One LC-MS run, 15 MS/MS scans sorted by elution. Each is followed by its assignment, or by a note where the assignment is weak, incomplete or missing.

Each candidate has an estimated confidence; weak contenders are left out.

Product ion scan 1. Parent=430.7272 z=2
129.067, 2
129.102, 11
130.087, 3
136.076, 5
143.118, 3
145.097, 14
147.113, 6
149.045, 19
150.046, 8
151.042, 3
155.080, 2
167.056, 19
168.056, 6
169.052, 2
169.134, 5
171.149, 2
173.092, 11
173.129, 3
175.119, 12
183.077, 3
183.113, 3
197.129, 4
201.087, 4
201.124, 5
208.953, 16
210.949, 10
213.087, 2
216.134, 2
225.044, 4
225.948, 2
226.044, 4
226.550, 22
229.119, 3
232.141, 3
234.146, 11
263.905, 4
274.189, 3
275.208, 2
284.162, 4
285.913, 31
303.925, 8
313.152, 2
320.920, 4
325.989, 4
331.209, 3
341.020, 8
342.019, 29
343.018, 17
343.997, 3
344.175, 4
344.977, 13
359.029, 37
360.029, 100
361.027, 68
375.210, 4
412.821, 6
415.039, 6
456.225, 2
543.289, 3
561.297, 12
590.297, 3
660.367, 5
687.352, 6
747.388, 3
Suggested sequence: EAVETVGR, probability 0.90
Fragment ions:
a2: 173.092
y1: 175.119
b2-H2O: 183.077
b2: 201.087
y2: 232.141
y3: 331.209
y5-H2O: 543.289
y5: 561.297
y6: 660.367

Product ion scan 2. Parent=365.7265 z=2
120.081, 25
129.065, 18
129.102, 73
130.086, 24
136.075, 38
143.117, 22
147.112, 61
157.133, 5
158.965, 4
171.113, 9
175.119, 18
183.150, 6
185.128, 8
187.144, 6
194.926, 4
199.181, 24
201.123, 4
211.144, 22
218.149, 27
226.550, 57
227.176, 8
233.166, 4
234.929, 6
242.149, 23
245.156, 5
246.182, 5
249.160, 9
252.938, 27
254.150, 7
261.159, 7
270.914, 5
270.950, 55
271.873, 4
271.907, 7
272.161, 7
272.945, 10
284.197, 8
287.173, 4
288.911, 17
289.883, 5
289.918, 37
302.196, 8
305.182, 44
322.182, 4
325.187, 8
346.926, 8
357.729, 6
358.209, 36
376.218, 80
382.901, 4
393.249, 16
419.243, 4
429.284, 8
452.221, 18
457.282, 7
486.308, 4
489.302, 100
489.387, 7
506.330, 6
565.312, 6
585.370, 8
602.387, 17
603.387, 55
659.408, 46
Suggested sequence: AGIIASAK, probability 0.99
Fragment ions:
b2: 129.065
y1-H2O: 129.102
y1-NH3: 130.086
internal GI-CO: 143.117
y1: 147.112
internal IA-CO: 157.133
internal GI: 171.113
internal IA: 185.128
internal II-CO: 199.181
y2-NH3: 201.123
y2: 218.149
internal II: 227.176
b3: 242.149
y5^2+: 245.156
internal IAS-H2O: 254.150
internal IAS: 272.161
internal GII: 284.197
y3-H2O: 287.173
y3: 305.182
y4-H2O: 358.209
y4: 376.218
y5: 489.302
y6: 602.387
y7: 659.408

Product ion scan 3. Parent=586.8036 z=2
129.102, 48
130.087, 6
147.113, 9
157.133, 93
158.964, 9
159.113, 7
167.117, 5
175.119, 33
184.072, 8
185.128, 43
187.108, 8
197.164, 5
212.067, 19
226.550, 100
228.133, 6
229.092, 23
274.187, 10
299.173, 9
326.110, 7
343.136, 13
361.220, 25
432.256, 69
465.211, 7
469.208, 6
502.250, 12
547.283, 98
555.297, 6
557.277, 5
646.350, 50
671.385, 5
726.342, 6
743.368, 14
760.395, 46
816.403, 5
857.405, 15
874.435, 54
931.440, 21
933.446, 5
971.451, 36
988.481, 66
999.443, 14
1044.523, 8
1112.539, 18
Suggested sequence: ALNNNVDASVR, probability 0.99
Fragment ions:
a2: 157.133
internal SV-CO: 159.113
b2-H2O: 167.117
y1: 175.119
b2: 185.128
internal SV: 187.108
internal LN: 228.133
internal NN: 229.092
y2: 274.187
b3: 299.173
internal NNN: 343.136
y3: 361.220
y4: 432.256
y5: 547.283
y6: 646.350
y7-NH3: 743.368
y7: 760.395
y8-NH3: 857.405
y8: 874.435
y9-NH3: 971.451
y9: 988.481

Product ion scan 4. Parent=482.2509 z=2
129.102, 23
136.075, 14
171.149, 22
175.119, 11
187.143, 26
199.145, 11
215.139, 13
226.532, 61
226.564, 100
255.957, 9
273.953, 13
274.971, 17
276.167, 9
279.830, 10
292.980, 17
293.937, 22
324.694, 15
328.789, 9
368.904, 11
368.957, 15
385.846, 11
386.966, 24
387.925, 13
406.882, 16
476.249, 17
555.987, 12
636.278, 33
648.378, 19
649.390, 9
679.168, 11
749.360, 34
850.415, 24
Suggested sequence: ITIC[+57.0215]AETR, probability 0.75 or LTIC[+57.0215]AETR, probability 0.25
Fragment ions for the leading candidate:
y1: 175.119
a2: 187.143
b2: 215.139
y2: 276.167
y4: 476.249
y5: 636.278
y6: 749.360
y7: 850.415

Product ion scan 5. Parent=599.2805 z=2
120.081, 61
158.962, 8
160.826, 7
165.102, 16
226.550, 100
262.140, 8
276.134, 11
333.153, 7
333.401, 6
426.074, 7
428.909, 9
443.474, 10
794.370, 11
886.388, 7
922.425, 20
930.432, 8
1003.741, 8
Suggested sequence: FQGAAGQFEDK, probability 0.90
Fragment ions:
imm F: 120.081
y2: 262.140
b2: 276.134
b3: 333.153
y7: 794.370
y9: 922.425

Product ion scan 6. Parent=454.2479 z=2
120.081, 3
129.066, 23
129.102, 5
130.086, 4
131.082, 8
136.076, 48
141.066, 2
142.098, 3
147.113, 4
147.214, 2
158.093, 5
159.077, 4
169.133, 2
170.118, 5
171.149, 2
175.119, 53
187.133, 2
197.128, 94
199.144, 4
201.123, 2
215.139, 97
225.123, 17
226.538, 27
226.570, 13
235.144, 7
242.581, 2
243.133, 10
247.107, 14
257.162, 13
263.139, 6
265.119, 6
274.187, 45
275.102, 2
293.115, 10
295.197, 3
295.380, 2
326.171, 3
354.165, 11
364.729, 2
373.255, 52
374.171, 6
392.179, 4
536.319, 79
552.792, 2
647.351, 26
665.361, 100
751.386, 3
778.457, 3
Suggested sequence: EIEYVVR, probability 0.99
Fragment ions:
imm Y: 136.076
y1-NH3: 158.093
internal VV-CO: 171.149
y1: 175.119
internal VV: 199.144
a2: 215.139
b2-H2O: 225.123
internal YV-CO: 235.144
b2: 243.133
y2-NH3: 257.162
internal YV: 263.139
internal EY-CO: 265.119
y2: 274.187
internal EY-H2O: 275.102
internal EY: 293.115
b3-H2O: 354.165
y3: 373.255
internal EYV-H2O: 374.171
internal EYV: 392.179
y4: 536.319
y5-H2O: 647.351
y5: 665.361

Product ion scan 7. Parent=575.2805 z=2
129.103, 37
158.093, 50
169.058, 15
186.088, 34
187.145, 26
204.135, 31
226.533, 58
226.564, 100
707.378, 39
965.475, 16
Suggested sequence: NAEQGFDALGK, probability 0.90
Fragment ions:
y1-H2O: 129.103
a2: 158.093
b2-NH3: 169.058
b2: 186.088
y2: 204.135
y7: 707.378

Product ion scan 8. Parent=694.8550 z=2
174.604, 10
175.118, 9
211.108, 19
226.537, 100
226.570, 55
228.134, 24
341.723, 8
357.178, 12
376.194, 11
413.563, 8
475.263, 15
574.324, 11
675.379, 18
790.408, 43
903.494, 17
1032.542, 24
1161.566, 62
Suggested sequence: VQEEIDTVVGSGR, probability 0.99
Fragment ions:
y1: 175.118
b2-NH3: 211.108
b2: 228.134
b3: 357.178
y4: 376.194
y5: 475.263
y6: 574.324
y7: 675.379
y8: 790.408
y9: 903.494
y10: 1032.542
y11: 1161.566

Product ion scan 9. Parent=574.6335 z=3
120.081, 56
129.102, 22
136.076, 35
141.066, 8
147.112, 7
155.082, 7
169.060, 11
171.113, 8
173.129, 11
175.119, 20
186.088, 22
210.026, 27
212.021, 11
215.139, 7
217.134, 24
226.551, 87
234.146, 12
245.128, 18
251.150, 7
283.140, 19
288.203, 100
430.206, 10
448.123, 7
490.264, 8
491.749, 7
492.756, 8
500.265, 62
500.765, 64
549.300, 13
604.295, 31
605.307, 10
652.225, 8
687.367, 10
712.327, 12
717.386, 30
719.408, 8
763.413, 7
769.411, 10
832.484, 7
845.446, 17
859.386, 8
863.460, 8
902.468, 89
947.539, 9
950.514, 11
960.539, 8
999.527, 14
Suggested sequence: ANYYLHQLDKELSK, probability 0.90
Fragment ions:
y1-H2O: 129.102
imm Y: 136.076
y1: 147.112
b2-NH3: 169.060
b2: 186.088
y2: 234.146
y9^2+: 549.300
y11^2+: 687.367
y6: 719.408
y7: 832.484
y8: 960.539
Likely interfering peptide: FPGQLNSDLR, 2+, precursor 573.80. Ions: y1 175.119, b2 245.128, y2 288.203, y4 490.264, y7 845.446, y8 902.468, y9 999.527

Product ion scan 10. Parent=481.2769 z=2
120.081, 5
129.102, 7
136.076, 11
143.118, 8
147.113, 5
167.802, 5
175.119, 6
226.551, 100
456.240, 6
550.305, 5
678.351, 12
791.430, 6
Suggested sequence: GLIQEFVR, probability 0.99
Fragment ions:
imm F: 120.081
a2: 143.118
y1: 175.119
y4: 550.305
y5: 678.351
y6: 791.430

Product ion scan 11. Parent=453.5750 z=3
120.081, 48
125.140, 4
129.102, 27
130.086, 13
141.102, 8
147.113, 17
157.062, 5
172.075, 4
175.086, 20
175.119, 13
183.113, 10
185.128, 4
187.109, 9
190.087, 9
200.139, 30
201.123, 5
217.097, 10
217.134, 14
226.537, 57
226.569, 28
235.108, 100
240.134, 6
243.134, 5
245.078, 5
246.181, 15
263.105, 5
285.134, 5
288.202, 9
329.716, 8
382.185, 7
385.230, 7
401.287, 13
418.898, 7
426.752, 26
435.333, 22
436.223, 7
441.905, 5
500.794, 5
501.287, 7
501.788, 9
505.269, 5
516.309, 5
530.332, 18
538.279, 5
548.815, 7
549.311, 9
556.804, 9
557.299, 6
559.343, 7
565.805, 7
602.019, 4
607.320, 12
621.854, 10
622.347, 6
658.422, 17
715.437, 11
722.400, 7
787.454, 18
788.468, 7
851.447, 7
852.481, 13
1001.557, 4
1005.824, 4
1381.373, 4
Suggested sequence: DFPFHGVALEVK, probability 0.99
Fragment ions:
imm F: 120.081
y1-H2O: 129.102
y1-NH3: 130.086
y1: 147.113
a2: 235.108
y2: 246.181
b2: 263.105
y6^2+: 329.716
y8^2+: 426.752
internal PFHGV: 538.279
y10^2+: 548.815
y5: 559.343
y11^2+: 622.347
y6: 658.422
y7: 715.437
y8: 852.481

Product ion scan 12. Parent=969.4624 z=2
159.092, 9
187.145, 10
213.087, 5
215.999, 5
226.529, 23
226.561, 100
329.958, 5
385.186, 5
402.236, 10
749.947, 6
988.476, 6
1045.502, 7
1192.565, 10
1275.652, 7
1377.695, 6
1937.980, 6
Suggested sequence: TPWTIM[+15.9949]FGPDLTC[+57.0215]PGTK, probability 0.90
Fragment ions:
imm W: 159.092
b3: 385.186
y4: 402.236
y9: 988.476
y10: 1045.502
y11: 1192.565

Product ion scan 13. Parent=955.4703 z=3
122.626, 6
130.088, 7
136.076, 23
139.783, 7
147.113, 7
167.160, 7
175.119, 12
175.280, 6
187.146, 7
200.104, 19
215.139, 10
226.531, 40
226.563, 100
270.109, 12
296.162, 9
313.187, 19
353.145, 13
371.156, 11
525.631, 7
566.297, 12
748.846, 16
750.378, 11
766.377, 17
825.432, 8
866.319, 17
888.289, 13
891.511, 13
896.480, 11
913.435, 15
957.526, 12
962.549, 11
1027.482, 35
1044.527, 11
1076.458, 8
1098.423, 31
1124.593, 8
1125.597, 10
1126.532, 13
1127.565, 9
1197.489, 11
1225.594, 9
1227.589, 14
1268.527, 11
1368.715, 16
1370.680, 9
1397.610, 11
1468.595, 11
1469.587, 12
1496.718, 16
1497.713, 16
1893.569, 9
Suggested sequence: VLSPHLLMAYGGEPGDTVNFAEYVER, probability 0.90
Fragment ions:
imm Y: 136.076
y1: 175.119
internal PGD: 270.109
internal PGDT: 371.156
y4: 566.297
y13^2+: 748.846
y6: 766.377
b8: 891.511
y7: 913.435
b9: 962.549
y8: 1027.482
b10: 1125.597
y9: 1126.532
y22-H2O^2+: 1225.594
y10: 1227.589
b13: 1368.715
y13: 1496.718
y13 isotope: 1497.713

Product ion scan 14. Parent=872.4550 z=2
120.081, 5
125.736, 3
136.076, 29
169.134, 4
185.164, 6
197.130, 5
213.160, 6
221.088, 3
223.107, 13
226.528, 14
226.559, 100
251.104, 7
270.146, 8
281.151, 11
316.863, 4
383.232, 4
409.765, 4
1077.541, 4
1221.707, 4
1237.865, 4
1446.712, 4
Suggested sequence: VLTSVSTTSNSVTVSYV, probability 0.60
Fragment ions:
imm Y: 136.076
a2: 185.164
b2: 213.160
y2: 281.151
b4-H2O: 383.232
b11: 1077.541
b15-NH3: 1446.712

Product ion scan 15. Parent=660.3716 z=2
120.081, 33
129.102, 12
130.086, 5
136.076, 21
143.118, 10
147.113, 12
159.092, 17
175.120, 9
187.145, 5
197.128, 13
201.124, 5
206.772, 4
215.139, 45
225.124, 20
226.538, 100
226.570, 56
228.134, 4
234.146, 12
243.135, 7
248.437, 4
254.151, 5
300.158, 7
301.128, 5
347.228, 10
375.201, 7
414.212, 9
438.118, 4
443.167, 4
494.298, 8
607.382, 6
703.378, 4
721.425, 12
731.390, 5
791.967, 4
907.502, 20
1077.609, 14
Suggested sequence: ELGLWNLFLSK, probability 0.99
Fragment ions:
imm F: 120.081
y1-H2O: 129.102
y1-NH3: 130.086
y1: 147.113
imm W: 159.092
internal LS: 201.124
a2: 215.139
b2-H2O: 225.124
internal NL: 228.134
y2: 234.146
b2: 243.135
b3: 300.158
internal WN: 301.128
y3: 347.228
internal NLF: 375.201
internal LWN: 414.212
y4: 494.298
y5: 607.382
y6: 721.425
y7: 907.502
y9: 1077.609

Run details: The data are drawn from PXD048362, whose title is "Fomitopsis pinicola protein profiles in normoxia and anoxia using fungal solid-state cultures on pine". Derived from Fomitopsis pinicola. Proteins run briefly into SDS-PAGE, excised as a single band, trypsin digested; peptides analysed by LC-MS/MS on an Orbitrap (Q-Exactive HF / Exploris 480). Digested with trypsin. Acquisition was done on Orbitrap Exploris 480.